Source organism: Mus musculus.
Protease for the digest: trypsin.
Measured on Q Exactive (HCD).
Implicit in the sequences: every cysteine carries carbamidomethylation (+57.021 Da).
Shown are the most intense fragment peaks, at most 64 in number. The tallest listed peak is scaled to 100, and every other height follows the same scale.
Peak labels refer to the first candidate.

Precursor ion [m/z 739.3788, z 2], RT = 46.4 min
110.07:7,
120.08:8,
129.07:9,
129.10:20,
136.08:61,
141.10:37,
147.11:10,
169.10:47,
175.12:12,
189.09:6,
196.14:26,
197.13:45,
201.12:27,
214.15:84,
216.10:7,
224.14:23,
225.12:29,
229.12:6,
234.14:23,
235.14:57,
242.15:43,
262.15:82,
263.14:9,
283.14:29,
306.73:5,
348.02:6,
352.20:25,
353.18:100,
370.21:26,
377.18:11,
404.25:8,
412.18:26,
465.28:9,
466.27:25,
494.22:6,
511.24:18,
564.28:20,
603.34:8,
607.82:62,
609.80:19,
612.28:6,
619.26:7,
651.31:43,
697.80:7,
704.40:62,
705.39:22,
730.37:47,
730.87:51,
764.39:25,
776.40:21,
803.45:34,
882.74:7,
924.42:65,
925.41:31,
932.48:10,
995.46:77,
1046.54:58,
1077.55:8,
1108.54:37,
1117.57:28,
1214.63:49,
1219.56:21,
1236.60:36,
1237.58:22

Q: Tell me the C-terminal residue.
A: Lysine [K].

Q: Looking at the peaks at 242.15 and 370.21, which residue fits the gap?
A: Measured gap 128.06 versus residue mass 128.06: a match to glutamine (Q).

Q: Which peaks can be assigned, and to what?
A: 129.10 -> y1-18, 147.11 -> y1, 201.12 -> internal-LS, 214.15 -> a2, 224.14 -> b2-18, 225.12 -> b2-17, 234.14 -> y2, 242.15 -> b2, 352.20 -> b3-18, 353.18 -> b3-17, 370.21 -> b3, 404.25 -> y4, 465.28 -> b4-18, 466.27 -> b4-17, 564.28 -> y5, 609.80 -> y11-18^2+, 651.31 -> y6, 730.37 -> precursor-18^2+, 730.87 -> precursor-18^2+ isotope, 764.39 -> y7, 924.42 -> y8, 995.46 -> y9, 1108.54 -> y10, 1236.60 -> y11

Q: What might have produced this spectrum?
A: QIQLACLSCGLSK, probability 99%
Likely co-fragmented peptide: VYPANEVTLLDSR/2 at m/z 738.89, with 175.12 -> y1, 262.15 -> y2, 263.14 -> b2, 377.18 -> y3, 603.34 -> y5, 803.45 -> y7, 1046.54 -> y9, 1214.63 -> y11